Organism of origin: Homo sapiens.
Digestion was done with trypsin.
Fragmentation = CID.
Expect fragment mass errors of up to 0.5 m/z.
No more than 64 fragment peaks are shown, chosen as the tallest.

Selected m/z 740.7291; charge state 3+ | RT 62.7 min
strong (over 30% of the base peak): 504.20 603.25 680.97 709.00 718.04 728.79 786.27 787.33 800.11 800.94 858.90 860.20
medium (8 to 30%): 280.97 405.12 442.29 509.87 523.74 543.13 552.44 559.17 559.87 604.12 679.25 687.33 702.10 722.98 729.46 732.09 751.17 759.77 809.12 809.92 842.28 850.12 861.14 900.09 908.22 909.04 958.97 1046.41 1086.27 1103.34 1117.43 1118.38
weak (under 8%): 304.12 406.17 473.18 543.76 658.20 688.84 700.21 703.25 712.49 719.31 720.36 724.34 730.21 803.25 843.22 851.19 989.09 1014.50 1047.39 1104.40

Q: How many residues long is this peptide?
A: Residue count: 18.

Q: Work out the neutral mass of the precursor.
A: Taking the proton mass 1.00728 off the m/z and then multiplying by 3 gives 2219.165 Da.

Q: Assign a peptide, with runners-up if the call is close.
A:
1. [+229.1629]-TLVDQPYANEGTVVVTER: 99%

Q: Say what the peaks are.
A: y2 (304.12); y3 (405.12); y4 (504.20); y5 (603.25); y6 (702.10); y7 (803.25); y8 (860.20); y10 (1103.34); y10²⁺ (552.44); y13²⁺ (718.04); b4 (658.20); b5 (786.27); b6²⁺ (442.29); b7 (1046.41); b8 (1117.43); b10²⁺ (680.97); b12²⁺ (759.77); b14²⁺ (858.90); b15²⁺ (908.22); b16²⁺ (958.97); y8-H2O (842.28); b11-H2O²⁺ (700.21); b14-H2O²⁺ (850.12); b17-H2O²⁺ (1014.50); b3 or y10-H2O²⁺ (543.13); b11²⁺ or y13-H2O²⁺ (709.00); y3+i (406.17); y5+i (604.12); y6+i (703.25); y8-H2O+i (843.22); y8+i (861.14); b7+i (1047.39); y10+i (1104.40); b8+i (1118.38)

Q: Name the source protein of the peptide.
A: Desmoglein-2 (DSG2, Q14126), residues 973 to 990.